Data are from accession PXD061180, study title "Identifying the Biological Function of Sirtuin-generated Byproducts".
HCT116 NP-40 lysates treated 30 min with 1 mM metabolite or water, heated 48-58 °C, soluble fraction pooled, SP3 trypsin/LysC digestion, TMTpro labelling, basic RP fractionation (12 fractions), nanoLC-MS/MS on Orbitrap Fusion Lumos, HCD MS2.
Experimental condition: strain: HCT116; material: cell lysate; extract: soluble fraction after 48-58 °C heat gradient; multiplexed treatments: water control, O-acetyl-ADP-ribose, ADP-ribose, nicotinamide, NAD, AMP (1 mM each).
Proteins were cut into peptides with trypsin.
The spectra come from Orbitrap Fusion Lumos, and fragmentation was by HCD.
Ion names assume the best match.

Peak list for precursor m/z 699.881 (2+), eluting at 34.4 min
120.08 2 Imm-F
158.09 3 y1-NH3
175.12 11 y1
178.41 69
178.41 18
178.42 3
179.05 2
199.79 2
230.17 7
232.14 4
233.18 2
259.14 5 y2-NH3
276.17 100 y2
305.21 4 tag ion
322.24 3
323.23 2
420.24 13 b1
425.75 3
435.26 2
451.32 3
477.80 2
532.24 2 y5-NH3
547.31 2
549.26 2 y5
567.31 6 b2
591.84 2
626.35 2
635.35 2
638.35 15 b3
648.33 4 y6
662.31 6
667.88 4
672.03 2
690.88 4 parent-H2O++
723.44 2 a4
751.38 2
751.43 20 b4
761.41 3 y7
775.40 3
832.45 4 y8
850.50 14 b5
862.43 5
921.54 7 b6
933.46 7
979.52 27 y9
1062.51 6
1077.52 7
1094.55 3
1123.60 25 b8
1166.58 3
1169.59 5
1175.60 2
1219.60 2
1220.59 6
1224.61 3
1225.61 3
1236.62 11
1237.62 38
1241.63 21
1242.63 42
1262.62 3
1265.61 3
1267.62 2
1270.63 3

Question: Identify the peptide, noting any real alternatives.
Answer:
- [TMTpro]-DFAIVASDTR | secure, 99%

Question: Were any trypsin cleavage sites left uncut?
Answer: Missed sites: 0.